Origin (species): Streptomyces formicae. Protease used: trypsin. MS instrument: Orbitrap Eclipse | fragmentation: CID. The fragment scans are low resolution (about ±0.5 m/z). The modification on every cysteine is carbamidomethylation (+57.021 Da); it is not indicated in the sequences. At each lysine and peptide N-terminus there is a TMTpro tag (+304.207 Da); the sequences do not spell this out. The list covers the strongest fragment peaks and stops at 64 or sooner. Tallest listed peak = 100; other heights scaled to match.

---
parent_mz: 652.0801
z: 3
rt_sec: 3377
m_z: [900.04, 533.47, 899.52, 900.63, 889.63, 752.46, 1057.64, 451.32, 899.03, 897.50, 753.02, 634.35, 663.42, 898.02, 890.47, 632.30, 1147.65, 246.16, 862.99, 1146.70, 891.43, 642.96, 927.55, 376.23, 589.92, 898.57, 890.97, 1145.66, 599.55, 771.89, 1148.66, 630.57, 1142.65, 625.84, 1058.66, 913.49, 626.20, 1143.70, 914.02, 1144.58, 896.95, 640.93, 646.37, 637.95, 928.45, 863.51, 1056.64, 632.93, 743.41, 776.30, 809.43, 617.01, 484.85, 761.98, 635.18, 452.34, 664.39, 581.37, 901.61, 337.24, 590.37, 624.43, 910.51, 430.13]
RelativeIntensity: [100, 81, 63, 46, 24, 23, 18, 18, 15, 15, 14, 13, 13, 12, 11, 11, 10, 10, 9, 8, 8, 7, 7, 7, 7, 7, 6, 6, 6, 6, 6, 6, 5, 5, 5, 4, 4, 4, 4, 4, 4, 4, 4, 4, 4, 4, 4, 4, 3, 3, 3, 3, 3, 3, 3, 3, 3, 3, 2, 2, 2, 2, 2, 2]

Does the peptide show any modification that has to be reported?
None.

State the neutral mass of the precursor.
The neutral mass is 1953.218 Da, from (m/z − 1.00728) × 3.

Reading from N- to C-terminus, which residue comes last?
Lysine, i.e. K.

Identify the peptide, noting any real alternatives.
RKGDILPDK, probability 95%

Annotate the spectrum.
[(451.32, "y(1)+"), (663.42, "y(3)+"), (889.63, "y(5)+"), (533.47, "b(4)++"), (589.92, "b(5)++"), (752.46, "b(8)++"), (452.34, "y(1)+ isotope"), (664.39, "y(3)+ isotope"), (890.47, "y(5)+ isotope")]

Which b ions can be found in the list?
b4, b5 and b8.

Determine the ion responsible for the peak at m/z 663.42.
At m/z 663.42 the ion is y(3)+, which denotes the last 3 residues (PDK), charge 1+.

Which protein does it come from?
Multicopper oxidase (KY5_7054, A0A291QKH4), residues 201 to 209; number of other genes with the same peptide: 1.

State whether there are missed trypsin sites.
2; cleavage was missed after R1 and K2.